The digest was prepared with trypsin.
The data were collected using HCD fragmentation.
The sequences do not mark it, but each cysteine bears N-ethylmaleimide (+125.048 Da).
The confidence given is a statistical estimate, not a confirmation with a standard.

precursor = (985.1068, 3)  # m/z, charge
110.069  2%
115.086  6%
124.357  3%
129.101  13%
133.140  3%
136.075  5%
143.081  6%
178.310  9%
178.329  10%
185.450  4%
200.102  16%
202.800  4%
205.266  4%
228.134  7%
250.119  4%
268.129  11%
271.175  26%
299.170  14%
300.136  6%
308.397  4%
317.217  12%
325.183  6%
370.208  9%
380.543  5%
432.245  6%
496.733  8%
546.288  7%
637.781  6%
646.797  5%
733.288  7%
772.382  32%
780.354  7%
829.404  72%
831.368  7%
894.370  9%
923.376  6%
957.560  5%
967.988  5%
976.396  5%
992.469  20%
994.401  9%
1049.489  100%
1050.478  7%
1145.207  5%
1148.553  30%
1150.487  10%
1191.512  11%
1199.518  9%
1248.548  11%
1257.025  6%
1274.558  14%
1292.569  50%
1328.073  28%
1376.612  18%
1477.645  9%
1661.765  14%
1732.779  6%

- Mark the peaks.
  317.217 = y3, 432.245 = y4, 546.288 = y5, 772.382 = y7, 829.404 = y8, 992.469 = y9, 496.733 = y9(2+), 1049.489 = y10, 1148.553 = y11, 1376.612 = y12, 1477.645 = y13, 1661.765 = y15, 831.368 = y15(2+), 1199.518 = y21(2+), 1257.025 = y22(2+), 1328.073 = y24(2+), 143.081 = b2, 200.102 = b3, 299.170 = b4, 370.208 = b5, 1191.512 = b12, 1292.569 = b13, 129.101 = y1-18, 1274.558 = b13-18, 637.781 = b13-18(2+), 780.354 = b16-18(2+), 894.370 = b17-18(2+), 115.086 = a2, 271.175 = a4, 228.134 = int(AGV), 110.069 = immonium H, 136.075 = immonium Y

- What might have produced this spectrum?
  #1 AAGVAADVGHCNTPSTCVGYGPENDGLK [99%]

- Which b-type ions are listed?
  b2, b3, b4, b5, b12 and b13.

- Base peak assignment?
  m/z: 1049.489 | Ion: y10 | Description: the last 10 residues (GYGPENDGLK), charge 1+

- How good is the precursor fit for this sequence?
  Calculated m/z 985.1079 implies an error of -1.1 ppm.